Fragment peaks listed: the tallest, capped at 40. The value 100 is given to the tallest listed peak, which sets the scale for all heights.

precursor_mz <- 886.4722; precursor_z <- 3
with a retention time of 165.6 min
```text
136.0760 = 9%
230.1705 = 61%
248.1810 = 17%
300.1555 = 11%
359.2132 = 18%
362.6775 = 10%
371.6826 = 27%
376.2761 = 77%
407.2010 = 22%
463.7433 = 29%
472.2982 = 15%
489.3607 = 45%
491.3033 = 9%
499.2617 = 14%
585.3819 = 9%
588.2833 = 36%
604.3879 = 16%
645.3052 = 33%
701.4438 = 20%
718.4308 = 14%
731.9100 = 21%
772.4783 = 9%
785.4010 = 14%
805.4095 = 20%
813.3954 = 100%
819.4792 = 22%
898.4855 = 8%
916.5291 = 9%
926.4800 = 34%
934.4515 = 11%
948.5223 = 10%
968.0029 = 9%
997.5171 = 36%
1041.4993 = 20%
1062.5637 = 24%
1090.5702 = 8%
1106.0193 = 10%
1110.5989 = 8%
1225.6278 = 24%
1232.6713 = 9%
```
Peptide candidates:
1. (+229.16)-GGEDGPAIAIDLSGINETNDLK(+229.16) (confidence 0.99)
Modified residues: a TMT 6/10/11-plex tag on the N-terminus and a TMT 6/10/11-plex tag on K22; Elemental formula: C108[13C]8H191N27[15N]2O41; Theoretical neutral mass: 2656.3961 Da; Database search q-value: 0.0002; Protein match: Plastin-1 (PLS1, Q14651); Neutral mass: 2656.395 Da
Peaks accounted for: b7 813.40; y1 376.28; whole tag 230.17; y2 489.36; b9 997.52; b4 588.28; b8 926.48; b5 645.31; y7 1062.56; b11 1225.63; y5 819.48; y3 604.39; y4 718.43; a7 785.40; int AID 300.16; y6 948.52; y9 1232.67; b10 1110.60; a8 898.49

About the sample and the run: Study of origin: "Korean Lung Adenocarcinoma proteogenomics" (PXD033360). Species of origin: Homo sapiens. Experimental condition: material: lung tissue; clinical group: never-smoker lung adenocarcinoma without EGFR or ALK alteration; extract: tryptic peptides, high-pH reversed-phase fraction, global proteome; fraction: 1. The protease here was trypsin. Instrument = Q Exactive; fragmentation = HCD.